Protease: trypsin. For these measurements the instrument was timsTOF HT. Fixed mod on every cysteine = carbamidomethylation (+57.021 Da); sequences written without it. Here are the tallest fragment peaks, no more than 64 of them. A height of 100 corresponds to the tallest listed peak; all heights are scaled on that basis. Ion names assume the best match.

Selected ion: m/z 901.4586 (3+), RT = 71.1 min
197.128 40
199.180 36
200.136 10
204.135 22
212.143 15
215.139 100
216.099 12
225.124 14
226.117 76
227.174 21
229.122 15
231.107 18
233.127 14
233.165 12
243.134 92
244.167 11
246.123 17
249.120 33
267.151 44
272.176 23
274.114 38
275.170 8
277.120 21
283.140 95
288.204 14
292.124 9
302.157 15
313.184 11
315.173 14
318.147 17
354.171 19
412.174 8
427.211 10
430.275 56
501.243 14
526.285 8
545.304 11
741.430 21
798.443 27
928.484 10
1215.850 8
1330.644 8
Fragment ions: 283.14 b(3); 430.28 y(4); 798.44 y(8); 741.43 y(7); 318.15 internal PYG; 288.20 y(2); 501.24 b(10)-NH3 2+; 545.30 y(5)
Best candidate: GPQPYGHPLAESWLELEGPVDAALR
Posterior probability: 85%
Chemical formula: C123H184N32O37
Theoretical neutral mass: 2701.3500 Da
Bond coverage: 6 of 24
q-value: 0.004
Measured neutral mass: 2701.354 Da
Order not shown by the fragments: G1-Q3, P4-E17, P19-V20, L24-R25